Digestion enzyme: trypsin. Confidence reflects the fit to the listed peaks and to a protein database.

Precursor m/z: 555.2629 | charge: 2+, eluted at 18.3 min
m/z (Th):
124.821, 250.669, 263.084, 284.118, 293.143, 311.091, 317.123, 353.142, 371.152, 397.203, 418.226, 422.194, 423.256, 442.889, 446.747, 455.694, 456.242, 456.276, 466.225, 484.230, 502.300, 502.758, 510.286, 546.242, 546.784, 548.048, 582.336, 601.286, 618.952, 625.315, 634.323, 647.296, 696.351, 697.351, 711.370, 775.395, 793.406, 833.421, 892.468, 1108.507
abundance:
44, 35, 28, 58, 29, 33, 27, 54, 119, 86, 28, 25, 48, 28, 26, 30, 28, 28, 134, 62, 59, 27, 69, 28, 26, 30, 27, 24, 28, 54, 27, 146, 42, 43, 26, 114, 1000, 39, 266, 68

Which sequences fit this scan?
GC[Carbamidomethyl]VPADSIYK
Confidence: 0.99

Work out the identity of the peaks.
mz,ion
293.143,y2-NH3
317.123,b3
371.152,int PADS
397.203,y7++
423.256,y3
446.747,y8++
510.286,y4
625.315,y5
647.296,int PADSIY
696.351,y6
775.395,y7-H2O
793.406,y7
892.468,y8

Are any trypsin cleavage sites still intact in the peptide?
No.

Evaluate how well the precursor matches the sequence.
The theoretical m/z is 555.2684, which gives an error of -9.9 ppm.